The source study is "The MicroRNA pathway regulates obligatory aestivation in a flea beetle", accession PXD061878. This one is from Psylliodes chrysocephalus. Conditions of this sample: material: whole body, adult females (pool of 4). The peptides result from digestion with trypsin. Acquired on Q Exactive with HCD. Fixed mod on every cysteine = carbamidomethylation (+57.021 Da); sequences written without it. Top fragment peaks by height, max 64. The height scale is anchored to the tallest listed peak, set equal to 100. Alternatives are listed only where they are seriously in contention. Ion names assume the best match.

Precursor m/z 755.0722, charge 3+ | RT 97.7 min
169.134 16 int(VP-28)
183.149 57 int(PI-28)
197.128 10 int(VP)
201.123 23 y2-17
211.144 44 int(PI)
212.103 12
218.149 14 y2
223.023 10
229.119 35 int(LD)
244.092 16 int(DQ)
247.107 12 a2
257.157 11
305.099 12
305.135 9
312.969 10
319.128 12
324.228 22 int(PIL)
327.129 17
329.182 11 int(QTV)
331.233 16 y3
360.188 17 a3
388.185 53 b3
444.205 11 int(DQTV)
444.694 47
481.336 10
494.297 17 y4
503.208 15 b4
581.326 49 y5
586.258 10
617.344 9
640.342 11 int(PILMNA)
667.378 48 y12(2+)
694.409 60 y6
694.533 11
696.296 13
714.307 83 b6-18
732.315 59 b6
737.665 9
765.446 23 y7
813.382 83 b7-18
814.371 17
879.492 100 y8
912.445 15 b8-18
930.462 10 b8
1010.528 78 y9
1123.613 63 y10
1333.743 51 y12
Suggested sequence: (pyro)-QYLDQTVVPILMNALSYLAK [almost certain]
Modified residues: cyclisation to pyroglutamate on the N-terminus | Molecular formula: C105H167N23O30S | Monoisotopic mass: 2262.1970 Da | Precursor mass error: -1.0 ppm | Explained intensity: 84% | Protein: Dpy-30-like protein (PSYICH_LOCUS4060, A0A9P0G918) | Position in protein: 21-40 | Residues whose order the peaks leave open: Q1-L3, Q5-T6, P9-I10, A19-K20